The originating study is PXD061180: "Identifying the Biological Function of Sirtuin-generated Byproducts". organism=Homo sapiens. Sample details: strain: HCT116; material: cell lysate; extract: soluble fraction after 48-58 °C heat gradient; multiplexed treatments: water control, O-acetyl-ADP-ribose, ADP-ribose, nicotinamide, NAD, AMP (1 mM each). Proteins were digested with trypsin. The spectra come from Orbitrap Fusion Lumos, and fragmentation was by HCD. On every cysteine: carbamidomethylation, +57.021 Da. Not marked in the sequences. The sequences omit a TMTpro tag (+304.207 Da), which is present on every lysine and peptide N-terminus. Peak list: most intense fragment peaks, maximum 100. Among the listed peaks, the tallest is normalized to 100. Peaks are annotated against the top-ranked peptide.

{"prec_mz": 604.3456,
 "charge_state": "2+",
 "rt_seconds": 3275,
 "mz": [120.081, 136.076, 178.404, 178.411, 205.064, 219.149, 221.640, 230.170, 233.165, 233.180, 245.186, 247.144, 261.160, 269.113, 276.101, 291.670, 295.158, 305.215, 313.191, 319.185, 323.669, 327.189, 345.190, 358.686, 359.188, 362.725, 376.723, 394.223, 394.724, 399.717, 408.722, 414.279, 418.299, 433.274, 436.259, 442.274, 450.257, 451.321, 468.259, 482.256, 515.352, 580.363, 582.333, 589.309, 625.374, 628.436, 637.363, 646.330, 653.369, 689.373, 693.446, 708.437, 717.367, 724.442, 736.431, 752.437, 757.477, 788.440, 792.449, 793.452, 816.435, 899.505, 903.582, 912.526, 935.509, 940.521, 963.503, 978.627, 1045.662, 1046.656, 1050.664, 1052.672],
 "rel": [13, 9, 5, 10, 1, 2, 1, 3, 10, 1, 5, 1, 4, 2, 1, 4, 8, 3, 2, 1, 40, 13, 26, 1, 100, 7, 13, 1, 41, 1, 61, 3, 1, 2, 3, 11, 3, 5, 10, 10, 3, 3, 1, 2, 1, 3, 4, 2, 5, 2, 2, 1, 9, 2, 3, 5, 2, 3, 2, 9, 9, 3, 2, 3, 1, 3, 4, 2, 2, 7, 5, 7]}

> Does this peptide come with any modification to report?
Yes: oxidation on M2.

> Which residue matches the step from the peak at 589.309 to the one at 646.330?
The residue matching the gap of 57.021 is glycine (G), residue mass 57.021.

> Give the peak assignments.
245.19 -> y2 +LL, 442.27 -> b1 +H, 589.31 -> b2 +M[Oxidation], 646.33 -> b3 +G, 717.37 -> b4 +A, 359.19 -> b4^2, 816.44 -> b5 +V, 408.72 -> b5^2, 963.50 -> b6 +F, 482.26 -> b6^2, 582.33 -> b3-64, 653.37 -> b4-64, 752.44 -> b5-64, 399.72 -> b5-18^2, 899.51 -> b6-64, 414.28 -> a1, 689.37 -> a4, 788.44 -> a5, 935.51 -> a6, 205.06 -> internal-M[Oxidation]G, 219.15 -> internal-VF-28, 233.17 -> internal-FL-28, 247.14 -> internal-VF, 261.16 -> internal-FL, 276.10 -> internal-M[Oxidation]GA, 120.08 -> Imm-F, 305.22 -> tag ion

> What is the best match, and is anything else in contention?
1. HM[Oxidation]GAVFLL, 98%

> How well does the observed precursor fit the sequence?
A theoretical m/z of 604.3451 puts the error at +0.9 ppm.